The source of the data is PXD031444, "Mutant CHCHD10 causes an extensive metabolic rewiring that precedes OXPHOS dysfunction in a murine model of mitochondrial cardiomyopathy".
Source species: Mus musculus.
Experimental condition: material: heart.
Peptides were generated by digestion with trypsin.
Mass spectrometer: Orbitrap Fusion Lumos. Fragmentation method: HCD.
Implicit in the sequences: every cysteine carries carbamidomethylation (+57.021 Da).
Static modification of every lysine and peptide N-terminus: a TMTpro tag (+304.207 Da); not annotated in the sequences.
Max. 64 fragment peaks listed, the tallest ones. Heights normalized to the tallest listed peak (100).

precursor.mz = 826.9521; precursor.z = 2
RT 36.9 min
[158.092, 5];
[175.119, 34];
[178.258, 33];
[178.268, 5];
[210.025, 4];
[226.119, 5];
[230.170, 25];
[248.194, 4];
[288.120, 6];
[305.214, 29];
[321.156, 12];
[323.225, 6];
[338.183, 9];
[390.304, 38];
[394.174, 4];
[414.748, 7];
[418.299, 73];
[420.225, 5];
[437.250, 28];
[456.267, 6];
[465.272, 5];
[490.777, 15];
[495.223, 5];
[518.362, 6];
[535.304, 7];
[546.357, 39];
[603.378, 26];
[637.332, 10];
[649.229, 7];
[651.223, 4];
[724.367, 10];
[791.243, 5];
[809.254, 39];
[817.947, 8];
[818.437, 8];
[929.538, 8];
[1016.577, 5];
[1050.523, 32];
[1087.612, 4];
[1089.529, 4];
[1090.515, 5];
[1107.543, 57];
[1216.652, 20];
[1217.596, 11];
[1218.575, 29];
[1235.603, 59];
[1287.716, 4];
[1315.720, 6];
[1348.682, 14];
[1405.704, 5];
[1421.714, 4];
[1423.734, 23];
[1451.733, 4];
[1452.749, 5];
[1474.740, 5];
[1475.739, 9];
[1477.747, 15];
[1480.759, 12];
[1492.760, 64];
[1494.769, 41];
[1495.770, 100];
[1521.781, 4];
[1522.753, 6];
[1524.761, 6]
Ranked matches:
* LQGPQTSAEVYR | 0.99
Modifications: only the fixed ones
Molecular formula: C66[13C]7H118N18[15N]2O23
Error: +2.6 ppm
Bonds covered: 9 of 11
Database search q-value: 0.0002
Species: Mus musculus
Measured neutral mass: 1651.890 Da
Assigned peaks:
  175.119 y1
  338.183 y2
  437.250 y3
  637.332 y5
  724.367 y6
  1050.523 y9
  1107.543 y10
  1235.603 y11
  418.299 b1
  546.357 b2
  603.378 b3
  929.538 b6
  1016.577 b7
  1087.612 b8
  1216.652 b9
  1315.720 b10
  158.092 y1-NH3
  321.156 y2-NH3
  420.225 y3-NH3
  1089.529 y10-H2O
  1090.515 y10-NH3
  1217.596 y11-H2O
  1218.575 y11-NH3
  390.304 a1
  518.362 a2
  817.947 precursor-H2O(2+)
  818.437 precursor-NH3(2+)
  226.119 internal PQ
  288.120 internal SAE
  305.214 whole tag